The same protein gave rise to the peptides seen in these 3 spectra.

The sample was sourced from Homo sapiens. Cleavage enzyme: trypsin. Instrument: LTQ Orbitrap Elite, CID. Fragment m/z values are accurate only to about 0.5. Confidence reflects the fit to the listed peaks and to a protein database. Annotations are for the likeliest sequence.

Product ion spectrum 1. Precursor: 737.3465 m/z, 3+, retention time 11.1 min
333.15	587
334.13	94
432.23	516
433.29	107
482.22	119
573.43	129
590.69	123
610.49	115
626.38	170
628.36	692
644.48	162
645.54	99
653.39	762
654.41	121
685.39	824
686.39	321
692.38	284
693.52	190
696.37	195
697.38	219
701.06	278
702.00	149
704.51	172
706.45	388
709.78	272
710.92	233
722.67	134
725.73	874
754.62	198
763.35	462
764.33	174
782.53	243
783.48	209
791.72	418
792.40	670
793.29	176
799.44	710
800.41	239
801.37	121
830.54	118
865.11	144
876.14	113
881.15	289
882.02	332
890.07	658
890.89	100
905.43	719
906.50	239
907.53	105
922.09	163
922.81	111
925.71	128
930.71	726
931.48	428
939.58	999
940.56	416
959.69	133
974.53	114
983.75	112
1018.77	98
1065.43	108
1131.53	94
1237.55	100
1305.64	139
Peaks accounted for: 939.58 is b17^2+; 685.39 is y7; 653.39 is y12^2+; 905.43 is b8; 799.44 is y8; 628.36 is y6; 792.40 is b7; 890.07 is b16^2+; 333.15 is y3; 432.23 is y4; 763.35 is b13^2+; 791.72 is b14^2+; 706.45 is b12^2+; 686.39 is y7 iso1; 709.78 is y13^2+; 906.50 is b8 iso1; 800.41 is y8 iso1; 697.38 is b12-H2O^2+; 793.29 is b7 iso1; 626.38 is b11^2+; 865.11 is y16^2+; 1305.64 is y12; 482.22 is b4; 433.29 is y4 iso1; 1018.77 is b19^2+; 1131.53 is y11
Assignment: NMVHPNVIC[Propionamide]DGC[Carbamidomethyl]NGPVVGTR, probability 0.90

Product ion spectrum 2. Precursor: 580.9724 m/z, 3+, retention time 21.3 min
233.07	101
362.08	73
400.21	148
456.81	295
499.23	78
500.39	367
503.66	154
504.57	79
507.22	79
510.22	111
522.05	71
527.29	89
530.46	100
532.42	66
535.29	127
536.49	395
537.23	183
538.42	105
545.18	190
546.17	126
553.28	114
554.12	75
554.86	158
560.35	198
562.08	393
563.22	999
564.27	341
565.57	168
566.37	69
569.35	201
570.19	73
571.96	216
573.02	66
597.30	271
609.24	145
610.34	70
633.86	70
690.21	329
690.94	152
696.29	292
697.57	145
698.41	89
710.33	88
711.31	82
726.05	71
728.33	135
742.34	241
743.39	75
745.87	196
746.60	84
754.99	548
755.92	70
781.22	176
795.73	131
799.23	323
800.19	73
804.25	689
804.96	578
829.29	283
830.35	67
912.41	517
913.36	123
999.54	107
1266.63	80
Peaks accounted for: 804.25 is b17^2+; 754.99 is b16^2+; 912.41 is b10; 500.39 is b11^2+; 690.21 is b15^2+; 799.23 is b9; 456.81 is b10^2+; 829.29 is y8; 742.34 is y7; 745.87 is b16-H2O^2+; 781.22 is b9-H2O; 400.21 is b4 or b9^2+; 728.33 is b8; 913.36 is b10 iso1; 999.54 is b11; 233.07 is y2; 710.33 is b8-H2O; 1266.63 is b14; 743.39 is y7 iso1; 362.08 is y3; 800.19 is b9 iso1; 633.86 is b14^2+; 830.35 is y8 iso1; 532.42 is y5
Assignment: NVGESVAAALSPLGIEVD, probability 0.99

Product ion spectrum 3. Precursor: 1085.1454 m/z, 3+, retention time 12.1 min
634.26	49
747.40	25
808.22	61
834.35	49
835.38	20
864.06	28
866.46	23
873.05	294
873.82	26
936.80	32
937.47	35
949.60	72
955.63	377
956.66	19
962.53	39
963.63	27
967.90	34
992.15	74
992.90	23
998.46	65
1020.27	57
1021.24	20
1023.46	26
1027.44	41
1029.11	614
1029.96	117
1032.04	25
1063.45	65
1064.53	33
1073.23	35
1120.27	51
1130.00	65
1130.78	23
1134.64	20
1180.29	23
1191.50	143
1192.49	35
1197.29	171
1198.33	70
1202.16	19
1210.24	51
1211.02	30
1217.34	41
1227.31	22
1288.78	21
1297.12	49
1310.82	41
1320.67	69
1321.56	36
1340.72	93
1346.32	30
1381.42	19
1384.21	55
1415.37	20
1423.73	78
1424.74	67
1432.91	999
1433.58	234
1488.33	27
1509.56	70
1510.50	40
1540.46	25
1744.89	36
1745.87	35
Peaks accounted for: 1432.91 is y27^2+; 1029.11 is y20^2+; 955.63 is y27^3+; 873.05 is y17^2+; 1197.29 is b11; 1191.50 is y11; 1340.72 is y25^2+; 1198.33 is b11 iso1; 1509.56 is b14; 1320.67 is y12; 1130.00 is y22^2+; 1063.45 is y9; 1384.21 is y26^2+; 1297.12 is y24^2+; 634.26 is y5; 834.35 is y7; 1510.50 is b14 iso1; 962.53 is y8; 1321.56 is y12 iso1; 1744.89 is y17; 1745.87 is y17 iso1; 1192.49 is y11 iso1; 1064.53 is y9 iso1; 963.63 is y8 iso1; 1032.04 is b20^2+; 747.40 is y6; 1180.29 is b11-NH3; 1134.64 is y10; 1381.42 is b13
Assignment: SSSQPSSC[Propionamide]C[Carbamidomethyl]SDPSKPGGNVEGATQSLAEQMR, probability 0.90

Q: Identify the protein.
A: Sequestosome-1 (SQSTM1, Q13501).

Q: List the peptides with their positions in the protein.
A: NMVHPNVICDGCNGPVVGTR (120-139), NVGESVAAALSPLGIEVD (239-256), SSSQPSSCCSDPSKPGGNVEGATQSLAEQMR (282-312).

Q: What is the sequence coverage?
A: 69 of its 440 residues (16%).